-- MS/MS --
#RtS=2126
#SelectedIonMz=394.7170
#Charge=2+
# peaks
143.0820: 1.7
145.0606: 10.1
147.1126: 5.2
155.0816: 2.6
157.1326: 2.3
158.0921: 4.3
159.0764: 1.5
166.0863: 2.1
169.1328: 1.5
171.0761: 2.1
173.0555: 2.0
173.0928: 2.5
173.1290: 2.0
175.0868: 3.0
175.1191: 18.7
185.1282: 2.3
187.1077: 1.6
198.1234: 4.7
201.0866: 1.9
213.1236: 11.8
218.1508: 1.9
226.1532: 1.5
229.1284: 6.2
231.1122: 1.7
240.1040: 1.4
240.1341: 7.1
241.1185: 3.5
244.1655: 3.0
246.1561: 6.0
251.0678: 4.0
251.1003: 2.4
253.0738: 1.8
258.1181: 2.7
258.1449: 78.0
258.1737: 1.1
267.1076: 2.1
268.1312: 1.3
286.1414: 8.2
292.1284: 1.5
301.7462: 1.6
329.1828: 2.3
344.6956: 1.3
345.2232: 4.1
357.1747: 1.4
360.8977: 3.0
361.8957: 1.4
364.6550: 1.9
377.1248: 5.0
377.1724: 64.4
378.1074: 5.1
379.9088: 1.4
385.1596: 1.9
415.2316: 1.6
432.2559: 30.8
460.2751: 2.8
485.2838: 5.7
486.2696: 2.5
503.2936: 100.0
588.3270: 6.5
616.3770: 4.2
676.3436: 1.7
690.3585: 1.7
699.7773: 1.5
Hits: {"[+57.0215]-DLASVAR": "75%", "D[+57.0215]LASVAR": "10%"}
The fragments leave the site open.
Fragment assignments for the leading candidate: 145.0606 a1, 157.1326 internal LA-CO, 158.0921 y1-NH3, 159.0764 internal AS, 173.0555 b1, 175.1191 y1, 185.1282 internal LA, 187.1077 internal SV, 229.1284 y2-NH3, 246.1561 y2, 258.1449 a2, 268.1312 b2-H2O, 286.1414 b2, 329.1828 a3, 345.2232 y3, 357.1747 b3, 415.2316 y4-NH3, 432.2559 y4, 485.2838 y5-H2O, 486.2696 y5-NH3, 503.2936 y5, 616.3770 y6

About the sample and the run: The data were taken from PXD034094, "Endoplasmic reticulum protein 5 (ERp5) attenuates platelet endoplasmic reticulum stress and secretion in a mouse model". The analysed material came from Mus musculus. Sample details: genotype: wild type; material: platelet releasate; treatment: thrombin 0.5 U/ml; time: 5 min; sex: male. Proteolysis was carried out with trypsin. The fragmentation method was HCD, and the measurements were made on Q Exactive HF.